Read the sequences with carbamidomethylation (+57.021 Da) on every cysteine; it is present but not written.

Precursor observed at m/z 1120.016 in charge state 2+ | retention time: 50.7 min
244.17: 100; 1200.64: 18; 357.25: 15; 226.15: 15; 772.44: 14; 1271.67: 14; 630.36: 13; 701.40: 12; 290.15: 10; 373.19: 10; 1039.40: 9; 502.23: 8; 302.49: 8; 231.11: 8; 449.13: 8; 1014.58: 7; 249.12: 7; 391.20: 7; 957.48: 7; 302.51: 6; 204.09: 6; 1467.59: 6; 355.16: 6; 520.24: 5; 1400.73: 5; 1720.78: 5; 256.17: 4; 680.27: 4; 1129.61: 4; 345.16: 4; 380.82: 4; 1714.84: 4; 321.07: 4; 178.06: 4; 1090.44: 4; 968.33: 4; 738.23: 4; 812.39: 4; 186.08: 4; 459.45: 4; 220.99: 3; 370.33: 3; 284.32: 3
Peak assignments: 244.17 (y2 +PK), 357.25 (y3 +L), 630.36 (y5 +CL), 701.40 (y6 +A), 772.44 (y7 +A), 1200.64 (y10 +ADK(+114.03)), 1271.67 (y11 +A), 290.15 (b3 +AAF), 391.20 (b4 +T), 520.24 (b5 +E), 680.27 (b6 +C), 1039.40 (b9 +CQA), 1467.59 (b12 +ADK(+114.03)), 226.15 (y2-H2O), 373.19 (b4-H2O), 502.23 (b5-H2O), 231.11 (internal-FT-H2O), 249.12 (internal-FT), 321.07 (internal-CC), 345.16 (internal-ACL), 449.13 (internal-CCQ)
Best candidate: AAFTECCQAADK(+114.03)AACLLPK
Est. probability: 0.90
Modifications: glutarylation on K12 | Monoisotopic mass: 2238.0119 Da | Share of listed intensity explained: 74% | Bond coverage: 11 of 18 | Observed mass: 2238.017 Da | Order taken from the database: A1-F3, C7-Q8, A10-K12, C15-L16, P18-K19

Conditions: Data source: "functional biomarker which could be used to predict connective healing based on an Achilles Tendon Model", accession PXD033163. Sample species: Homo sapiens. Proteins were subjected to digestion with trypsin. Fragmentation by HCD.